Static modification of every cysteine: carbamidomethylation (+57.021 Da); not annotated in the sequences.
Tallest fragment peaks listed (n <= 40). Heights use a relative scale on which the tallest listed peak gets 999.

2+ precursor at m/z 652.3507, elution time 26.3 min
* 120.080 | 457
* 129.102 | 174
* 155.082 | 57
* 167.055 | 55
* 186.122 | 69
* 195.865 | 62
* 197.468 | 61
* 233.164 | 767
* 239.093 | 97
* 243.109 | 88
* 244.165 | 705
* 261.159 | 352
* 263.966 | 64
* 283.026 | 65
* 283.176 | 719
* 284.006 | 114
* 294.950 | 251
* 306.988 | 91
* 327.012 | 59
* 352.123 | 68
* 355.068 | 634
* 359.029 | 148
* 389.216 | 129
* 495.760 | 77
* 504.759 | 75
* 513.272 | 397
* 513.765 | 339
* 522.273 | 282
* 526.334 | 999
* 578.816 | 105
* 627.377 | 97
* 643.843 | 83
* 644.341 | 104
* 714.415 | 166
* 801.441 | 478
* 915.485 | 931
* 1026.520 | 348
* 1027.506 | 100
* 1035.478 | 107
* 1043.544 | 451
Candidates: {"FLQNSSTPGKPK": 0.99}
Modified residues: none | Calculated mass: 1302.6932 Da | From protein: Regulator of G-protein signaling 2 (RGS2, P41220) | Residues: 48-59 | Protein's organism: Homo sapiens | Residues whose order the peaks leave open: P8-K10, P11-K12
Annotated peaks:
  120.080 imm F
  129.102 y1-H2O
  155.082 int(PG)
  186.122 int(GK)
  233.164 a2
  243.109 int(QN)
  244.165 y2
  261.159 b2
  283.176 int(PGK)
  389.216 b3
  513.272 y10-H2O++
  513.765 y10-NH3++
  522.273 y10++
  526.334 y5
  578.816 y11++
  627.377 y6
  643.843 parent-NH3++
  644.341 parent-NH3++ 13C
  714.415 y7
  801.441 y8
  915.485 y9
  1026.520 y10-NH3
  1043.544 y10

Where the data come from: The sample was obtained from Homo sapiens. Fragmentation used: HCD.